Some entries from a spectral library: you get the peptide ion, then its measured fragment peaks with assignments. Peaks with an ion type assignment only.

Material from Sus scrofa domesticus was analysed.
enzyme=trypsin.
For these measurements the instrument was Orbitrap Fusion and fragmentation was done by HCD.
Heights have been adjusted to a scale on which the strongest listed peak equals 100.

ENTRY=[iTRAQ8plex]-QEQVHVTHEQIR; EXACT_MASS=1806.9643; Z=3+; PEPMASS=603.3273
#mz	Height	annotation
110.072	64	imm(H)
158.093	5	y1-17
175.119	30	y1
209.140	21	internal VH-28
237.135	18	internal VH
239.114	10	internal TH
240.097	7	internal EQ-18
258.108	10	internal EQ
267.110	5	internal HE
288.202	5	y2
338.182	4	internal HVT
341.685	8	y5^2
368.157	9	internal THE
405.272	5	a1
416.262	17	y3
433.267	55	b1
441.748	5	y7^2
463.752	25	b5^2
496.215	7	internal THEQ
510.273	12	y8^2
534.315	8	a2
545.304	21	y4
562.310	43	b2
662.374	12	a3
665.338	6	y5-17
682.364	36	y5
690.368	97	b3
761.443	19	a4
765.401	5	y6-18
766.390	8	y6-17
772.410	5	b4-17
783.412	100	y6
789.437	74	b4
865.461	6	y7-17
882.480	60	y7
926.497	8	b5
1019.539	32	y8
1118.605	6	y9
$$$$
Estimated confidence: high, 99%

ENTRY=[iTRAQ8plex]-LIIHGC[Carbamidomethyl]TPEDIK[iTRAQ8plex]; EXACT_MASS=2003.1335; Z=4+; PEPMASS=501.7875
#mz	Height	annotation
195.088	8	internal HG
199.108	8	internal TP
227.103	13	internal PE
251.151	3	internal IH
324.119	6	internal PED-18
342.130	30	internal PED
390.298	5	a1
391.263	21	b4^2
418.293	45	b1
419.775	23	b5^2
443.178	4	internal TPED
451.314	100	y1
499.790	23	b6^2
531.377	44	b2
541.312	17	b7-18^2
550.313	10	b7^2
564.400	8	y2
616.466	5	a3
644.461	45	b3
679.431	5	y3
720.877	5	b10^2
753.526	3	a4
781.521	8	b4
838.542	3	b5
$$$$
Estimated confidence: high, 99%